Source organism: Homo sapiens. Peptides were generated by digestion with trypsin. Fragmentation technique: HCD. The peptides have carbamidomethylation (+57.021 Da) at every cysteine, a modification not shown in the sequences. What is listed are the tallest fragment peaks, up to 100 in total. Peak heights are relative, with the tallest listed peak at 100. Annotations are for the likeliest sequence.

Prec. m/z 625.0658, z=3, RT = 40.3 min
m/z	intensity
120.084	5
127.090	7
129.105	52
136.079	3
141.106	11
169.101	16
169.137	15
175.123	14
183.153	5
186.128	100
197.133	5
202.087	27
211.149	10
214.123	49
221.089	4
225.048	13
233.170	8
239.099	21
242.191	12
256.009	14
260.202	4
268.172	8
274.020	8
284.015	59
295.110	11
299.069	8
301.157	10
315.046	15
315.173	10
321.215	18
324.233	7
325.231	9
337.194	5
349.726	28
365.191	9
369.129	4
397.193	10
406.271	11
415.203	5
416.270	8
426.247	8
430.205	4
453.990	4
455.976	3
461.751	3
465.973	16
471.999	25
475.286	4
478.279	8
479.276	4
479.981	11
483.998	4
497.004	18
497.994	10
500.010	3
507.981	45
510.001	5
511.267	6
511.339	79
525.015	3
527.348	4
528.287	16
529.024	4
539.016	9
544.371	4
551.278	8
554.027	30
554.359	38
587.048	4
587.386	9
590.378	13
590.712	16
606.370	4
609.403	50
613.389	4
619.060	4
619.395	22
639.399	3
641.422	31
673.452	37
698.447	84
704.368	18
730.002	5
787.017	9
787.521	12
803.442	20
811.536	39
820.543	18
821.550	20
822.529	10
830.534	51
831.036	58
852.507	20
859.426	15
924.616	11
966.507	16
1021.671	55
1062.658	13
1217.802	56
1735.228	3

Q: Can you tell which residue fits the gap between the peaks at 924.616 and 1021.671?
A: The step is 97.055; proline (P) has residue mass 97.053 and matches it.

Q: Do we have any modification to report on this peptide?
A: Nope.

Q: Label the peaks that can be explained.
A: 811.536 is y7; 406.271 is y7^2; 924.616 is y8; 1021.671 is y9; 511.339 is y9^2; 1217.802 is y11; 609.403 is y11^2; 673.452 is y12^2; 730.002 is y13^2; 787.017 is y14^2; 525.015 is y14^3; 830.534 is y15^2; 554.027 is y15^3; 587.048 is y16^3; 528.287 is b5; 852.507 is b8; 475.286 is b9^2; 619.060 is precursor-18^3; 619.395 is precursor-17^3; 554.359 is y15^3 13C; 787.521 is y14^2 13C; 831.036 is y15^2 13C

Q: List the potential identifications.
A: NVSNLKPVPLIGPKLKR, probability 99%